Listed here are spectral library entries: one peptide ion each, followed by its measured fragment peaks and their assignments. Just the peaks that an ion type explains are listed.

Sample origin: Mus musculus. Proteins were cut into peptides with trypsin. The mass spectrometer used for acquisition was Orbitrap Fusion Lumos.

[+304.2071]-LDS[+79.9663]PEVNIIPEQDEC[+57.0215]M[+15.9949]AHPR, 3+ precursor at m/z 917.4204
1321.557/999 y11-CH4SO
828.442/607 b5-H3PO4
926.418/394 b5
602.346/383 b3-H3PO4
1385.555/382 y11
1041.552/224 b7-H3PO4
272.171/168 y2
533.325/166 b2
699.398/153 b4-H3PO4
418.298/140 b1
175.119/133 y1
852.377/133 y7-CH4SO
1139.529/130 b7
1252.613/122 b8
1025.486/117 b6
1154.637/116 b8-H3PO4
305.214/103 whole tag
1095.461/98 y9-CH4SO
227.102/95 internal PE
927.509/95 b6-H3PO4
200.139/65 internal NI-CO
1434.638/64 y12-CH4SO
214.118/55 internal VN
110.071/54 Imm-H
199.107/54 internal PE-CO
409.230/50 y3
228.134/49 internal NI
1224.505/47 y10-CH4SO
967.404/44 y8-CH4SO
700.323/31 b3
258.108/28 internal EQ
723.336/26 y6-CH4SO
Assignment confidence: 99%

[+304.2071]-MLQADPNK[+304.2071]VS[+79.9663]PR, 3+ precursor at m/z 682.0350
1083.658/999 y7-H3PO4
863.460/439 b5
272.171/287 y2
305.214/150 whole tag
175.119/137 y1
436.254/108 b1
549.338/83 b2
677.396/65 b3
837.975/54 b10-H3PO4++
748.434/38 b4
Assignment confidence: 99%

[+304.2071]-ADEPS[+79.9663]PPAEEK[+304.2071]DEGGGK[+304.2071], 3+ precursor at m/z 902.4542
1821.983/999 y12
491.278/941 b2
786.395/930 b5-H3PO4
620.321/865 b3
305.214/362 whole tag
751.426/275 y5
592.326/266 a3
376.251/257 b1
622.384/249 y4
1724.925/210 y11
866.453/179 y6
1427.798/149 y8
451.320/147 y1
1988.058/144 y14-H3PO4
348.256/137 a1
1803.968/122 y12-H2O
733.415/92 y5-H2O
1856.950/80 b12-H3PO4
508.341/80 y2
565.363/79 y3
1409.785/57 y8-H2O
245.077/53 internal DE
649.880/50 y7++
1298.761/49 y7
1051.533/47 b8-H3PO4
Assignment confidence: 99%

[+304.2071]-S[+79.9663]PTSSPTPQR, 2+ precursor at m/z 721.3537
970.494/999 y9
383.203/277 y3-NH3
1441.700/266 precursor
598.330/192 y5
175.119/158 y1
400.230/156 y3
772.394/135 y7
685.362/131 y6
944.499/110 b7-H3PO4
746.400/89 b5-H3PO4
305.214/86 whole tag
952.483/84 y9-H2O
712.348/70 precursor-H2O++
873.441/66 y8
581.304/52 y5-NH3
953.468/41 y9-NH3
668.334/26 y6-NH3
Assignment confidence: 99%

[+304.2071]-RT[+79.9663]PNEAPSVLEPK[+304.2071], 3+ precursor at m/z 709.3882
548.372/999 y2
544.352/504 b2-H3PO4
451.319/481 y1
982.467/222 b5
305.214/168 whole tag
1053.504/155 b6
659.404/153 y3-H2O
1480.806/147 b11-H3PO4
1238.681/120 b9-H3PO4
677.414/117 y3
1139.612/103 b8-H3PO4
1073.651/99 y7
884.490/98 b5-H3PO4
790.498/96 y4
1219.577/86 b8-H2O
642.328/76 b2
274.689/76 y2++
954.472/70 a5
853.424/64 b4
1318.645/55 b9-H2O
284.160/54 internal PSV
1369.771/50 y10-H2O
412.182/46 internal PNEA
Assignment confidence: 99%

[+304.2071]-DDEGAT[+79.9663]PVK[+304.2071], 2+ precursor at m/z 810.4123
647.440/999 y3
451.319/834 y1
761.423/834 precursor-H3PO4++
875.405/824 b6-H3PO4
305.214/394 whole tag
535.268/343 b2
730.478/245 y4-H3PO4
792.368/219 b5
664.311/185 b3
721.331/179 b4
420.241/161 b1
764.374/118 a5
1071.525/95 b8-H3PO4
987.577/94 y7-H3PO4
858.534/77 y6-H3PO4
972.458/74 b7-H3PO4
1102.603/70 y8-H3PO4
550.388/62 y2
801.513/58 y5-H3PO4
Assignment confidence: 99%